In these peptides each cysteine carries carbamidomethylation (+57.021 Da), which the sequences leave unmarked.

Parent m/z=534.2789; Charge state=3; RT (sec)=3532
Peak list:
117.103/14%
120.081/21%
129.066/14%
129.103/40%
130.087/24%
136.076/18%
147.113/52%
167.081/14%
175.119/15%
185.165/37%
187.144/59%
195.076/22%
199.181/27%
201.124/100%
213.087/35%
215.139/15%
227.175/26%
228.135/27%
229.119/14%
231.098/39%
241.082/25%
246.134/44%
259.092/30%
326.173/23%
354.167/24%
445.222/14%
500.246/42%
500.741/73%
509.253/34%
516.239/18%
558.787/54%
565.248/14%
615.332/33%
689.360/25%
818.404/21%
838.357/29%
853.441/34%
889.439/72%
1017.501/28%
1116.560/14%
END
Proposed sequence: EEILVQAEQEREK
Confidence: 0.99
Mods: none
Formula: C67H113N19O26
Bond coverage: 8 of 12
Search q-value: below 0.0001
From protein: Guanine nucleotide-binding protein-like 3 homolog (nst-1, Q21086)
Location: 59-71
Organism: Caenorhabditis elegans
Order not fixed by the main ion series: Q9-E12
Interpreted peaks:
- 129.103: y1-H2O
- 130.087: y1-NH3
- 147.113: y1
- 199.181: int IL-CO
- 227.175: int IL
- 228.135: int VQ
- 231.098: a2
- 241.082: b2-H2O
- 259.092: b2
- 354.167: b3-H2O
- 445.222: y7 2+
- 500.246: y8-H2O 2+
- 500.741: y8-NH3 2+
- 509.253: y8 2+
- 558.787: y9 2+
- 615.332: y10 2+
- 689.360: y5
- 818.404: y6
- 889.439: y7
- 1017.501: y8
- 1116.560: y9

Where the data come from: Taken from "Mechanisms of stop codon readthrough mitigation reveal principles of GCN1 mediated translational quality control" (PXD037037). Species in the dataset: Caenorhabditis elegans and Homo sapiens. For digestion, trypsin was used. Instrument and fragmentation method: Q Exactive HF, HCD.